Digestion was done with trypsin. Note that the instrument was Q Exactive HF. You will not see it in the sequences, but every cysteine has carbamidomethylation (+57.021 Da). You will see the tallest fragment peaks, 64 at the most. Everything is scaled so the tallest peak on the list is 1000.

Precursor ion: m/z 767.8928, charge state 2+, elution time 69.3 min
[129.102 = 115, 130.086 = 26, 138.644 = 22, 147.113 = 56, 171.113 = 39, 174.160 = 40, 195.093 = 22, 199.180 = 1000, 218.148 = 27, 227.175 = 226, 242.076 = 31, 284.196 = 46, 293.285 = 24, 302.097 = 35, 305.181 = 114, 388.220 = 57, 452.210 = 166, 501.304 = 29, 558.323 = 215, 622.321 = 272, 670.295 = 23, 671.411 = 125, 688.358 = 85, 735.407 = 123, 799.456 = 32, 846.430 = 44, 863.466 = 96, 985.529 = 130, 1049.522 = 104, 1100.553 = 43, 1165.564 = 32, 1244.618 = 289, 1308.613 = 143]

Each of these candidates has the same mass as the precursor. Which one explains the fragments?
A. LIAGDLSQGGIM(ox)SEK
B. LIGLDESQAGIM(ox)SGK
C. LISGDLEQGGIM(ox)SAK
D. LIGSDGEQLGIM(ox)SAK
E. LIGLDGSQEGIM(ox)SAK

LIGSDGEQLGIM(ox)SAK, option D. For the b and y ions, the match counts are 3 for A, 5 for B, 8 for C, 11 for D and 8 for E.

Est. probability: 99%
Ion assignments: 199.180 is a2; 622.321 is y6; 227.175 is b2; 558.323 is y6-CH4SO; 452.210 is y4; 1308.613 is y13; 985.529 is y10-CH4SO; 671.411 is y7-CH4SO; 735.407 is y7; 129.102 is y1-H2O; 305.181 is y3; 1049.522 is y10; 863.466 is y8; 388.220 is y4-CH4SO; 147.113 is y1; 284.196 is b3; 846.430 is y8-NH3; 1100.553 is y11-CH4SO; 171.113 is int(IG); 302.097 is int(DGE); 501.304 is y5-CH4SO; 218.148 is y2; 130.086 is y1-NH3